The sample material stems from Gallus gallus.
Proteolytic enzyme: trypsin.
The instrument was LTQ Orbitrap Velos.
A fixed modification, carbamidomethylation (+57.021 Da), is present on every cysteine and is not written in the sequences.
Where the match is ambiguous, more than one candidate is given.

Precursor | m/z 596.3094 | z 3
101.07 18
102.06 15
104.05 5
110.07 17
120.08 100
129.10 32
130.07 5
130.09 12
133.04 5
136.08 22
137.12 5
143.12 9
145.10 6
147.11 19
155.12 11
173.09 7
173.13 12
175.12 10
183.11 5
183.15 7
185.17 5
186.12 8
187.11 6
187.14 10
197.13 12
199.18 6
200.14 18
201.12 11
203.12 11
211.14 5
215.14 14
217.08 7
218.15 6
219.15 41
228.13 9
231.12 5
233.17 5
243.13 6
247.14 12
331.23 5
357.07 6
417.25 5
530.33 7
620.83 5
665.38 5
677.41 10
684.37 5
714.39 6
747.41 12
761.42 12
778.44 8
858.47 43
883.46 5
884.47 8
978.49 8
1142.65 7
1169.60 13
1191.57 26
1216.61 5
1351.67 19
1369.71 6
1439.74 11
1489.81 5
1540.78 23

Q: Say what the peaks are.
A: [(147.11, "y1"), (218.15, "y2"), (331.23, "y3"), (747.41, "y7"), (884.47, "y8"), (1169.60, "y11"), (620.83, "y12++"), (1439.74, "y14"), (1540.78, "y15"), (247.14, "b2"), (129.10, "y1-H2O"), (130.09, "y1-NH3"), (200.14, "y2-H2O"), (201.12, "y2-NH3"), (1351.67, "y13-NH3"), (219.15, "a2"), (145.10, "internal TA-CO"), (173.09, "internal TA"), (203.12, "internal VM-CO"), (231.12, "internal VM"), (101.07, "immonium Q"), (104.05, "immonium M"), (110.07, "immonium H"), (120.08, "immonium F")]

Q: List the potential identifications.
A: FVTAQAGDLHAVMDLAK
Match confidence: 0.99

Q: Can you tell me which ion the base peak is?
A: The peak at m/z 120.08 comes from immonium F, that is, the immonium ion of phenylalanine.

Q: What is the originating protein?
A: Pre-rRNA-processing protein TSR1 homolog (SMG6, A0A8V1ANL1), residues 135 to 151.

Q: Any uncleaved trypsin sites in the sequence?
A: No.